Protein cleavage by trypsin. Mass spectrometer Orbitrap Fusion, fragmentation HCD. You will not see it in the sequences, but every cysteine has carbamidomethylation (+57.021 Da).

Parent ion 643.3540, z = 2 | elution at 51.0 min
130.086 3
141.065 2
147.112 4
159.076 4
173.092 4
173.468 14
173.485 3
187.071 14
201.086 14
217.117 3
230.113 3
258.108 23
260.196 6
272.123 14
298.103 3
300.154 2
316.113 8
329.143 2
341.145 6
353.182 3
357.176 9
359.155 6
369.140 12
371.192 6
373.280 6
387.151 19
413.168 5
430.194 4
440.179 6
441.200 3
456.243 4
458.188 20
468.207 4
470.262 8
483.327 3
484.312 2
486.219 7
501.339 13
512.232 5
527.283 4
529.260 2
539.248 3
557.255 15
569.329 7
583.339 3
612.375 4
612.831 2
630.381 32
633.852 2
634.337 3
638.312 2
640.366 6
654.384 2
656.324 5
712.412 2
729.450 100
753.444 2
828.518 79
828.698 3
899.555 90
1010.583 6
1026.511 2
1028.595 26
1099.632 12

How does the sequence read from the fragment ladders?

At charge 2+, a precursor m/z of 643.3540 gives a neutral mass of 1284.693 Da.

y series, C-terminal residue first, counted from water plus a proton (19.018):
y1 147.112: +128.094 = K
y2 260.196: +113.084 = L/I
y3 373.280: +113.084 = L/I
y4 501.339: +128.059 = Q
y5 630.381: +129.042 = E
y6 729.450: +99.069 = V
y7 828.518: +99.068 = V
y8 899.555: +71.037 = A
y9 1028.595: +129.040 = E
y10 1099.632: +71.037 = A
Delta (MH+ - last y): 186.07 = possibly W, or A + D, or E + G

b ions: N-terminus first, starting mass one proton (1.007):
b? 187.071: +186.064 = possibly W, or A + D, or E + G
b? 258.108: +71.037 = A
b? 387.151: +129.043 = E
b? 458.188: +71.037 = A
b? 557.255: +99.067 = V
b? 656.324: +99.069 = V
b? 1026.511: +370.187 = an unresolved gap
Remainder from the last b ion to MH+ minus water: 241.18 = possibly K + L/I

Together the steps give (186.064 Da)AEAVVEQLLK, with each open stretch written as its mass. Read L as L or I.

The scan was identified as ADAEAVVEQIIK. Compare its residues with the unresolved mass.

186.064 Da is AD, whose residues add up to 186.064.
Whole peptide: calculated 1284.693 Da, measured 1284.693.

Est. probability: 0.99
Ions assigned: 147.112 is y1; 260.196 is y2; 373.280 is y3; 501.339 is y4; 630.381 is y5; 729.450 is y6; 828.518 is y7; 899.555 is y8; 1028.595 is y9; 1099.632 is y10; 187.071 is b2; 258.108 is b3; 387.151 is b4; 458.188 is b5; 557.255 is b6; 656.324 is b7; 1026.511 is b10; 130.086 is y1-NH3; 483.327 is y4-H2O; 484.312 is y4-NH3; 612.375 is y5-H2O; 1010.583 is y9-H2O; 369.140 is b4-H2O; 440.179 is b5-H2O; 539.248 is b6-H2O; 638.312 is b7-H2O; 159.076 is a2; 230.113 is a3; 359.155 is a4; 430.194 is a5; 529.260 is a6; 173.092 is int. AE-CO; 201.086 is int. AE; 272.123 is int. AEA; 298.103 is int. DAE-H2O; 300.154 is int. EAV; 316.113 is int. DAE; 353.182 is int. EQI-H2O; 357.176 is int. VEQ; 371.192 is int. EQI; 456.243 is int. VVEQ; 470.262 is int. VEQI